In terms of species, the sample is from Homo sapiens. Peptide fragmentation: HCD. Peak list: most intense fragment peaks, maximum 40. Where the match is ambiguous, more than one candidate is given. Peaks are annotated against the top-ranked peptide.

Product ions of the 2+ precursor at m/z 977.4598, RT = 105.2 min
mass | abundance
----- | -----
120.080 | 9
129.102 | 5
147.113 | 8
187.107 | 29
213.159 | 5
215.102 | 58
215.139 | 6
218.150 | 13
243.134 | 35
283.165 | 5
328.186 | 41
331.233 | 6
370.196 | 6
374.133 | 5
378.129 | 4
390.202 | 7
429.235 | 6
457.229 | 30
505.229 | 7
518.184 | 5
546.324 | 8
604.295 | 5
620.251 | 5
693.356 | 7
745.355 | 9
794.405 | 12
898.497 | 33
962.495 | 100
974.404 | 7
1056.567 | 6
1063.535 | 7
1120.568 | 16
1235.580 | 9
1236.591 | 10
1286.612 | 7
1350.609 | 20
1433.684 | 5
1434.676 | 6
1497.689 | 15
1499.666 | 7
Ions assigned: Imm-F at 120.080 | y1-H2O at 129.102 | y1 at 147.113 | a2 at 187.107 | VL internal at 213.159 | b2 at 215.102 | LE-CO internal at 215.139 | y2 at 218.150 | LE internal at 243.134 | b3 at 328.186 | y3 at 331.233 | FDD internal at 378.129 | LEF internal at 390.202 | a4 at 429.235 | b4 at 457.229 | LEFD internal at 505.229 | y5 at 546.324 | b5 at 604.295 | y6 at 693.356 | y7 at 794.405 | y9-CH4SO at 898.497 | y9 at 962.495 | b9-H2O at 974.404 | y11-CH4SO at 1056.567 | y10 at 1063.535 | y11 at 1120.568 | y12 at 1235.580 | y12 isotope at 1236.591 | y13-CH4SO at 1286.612 | y13 at 1350.609 | y14-CH4SO at 1433.684 | y14-CH4SO isotope at 1434.676 | y14 at 1497.689
Candidates, best first:
1. DVLEFDDGTPATM[Oxidation]SQIAK (secure)
Elemental formula: C83H132N20O32S
Monoisotopic mass: 1952.9037 Da
Protein: Cytochrome c1, heme protein, mitochondrial (CYC1, P08574)
Location: 251-268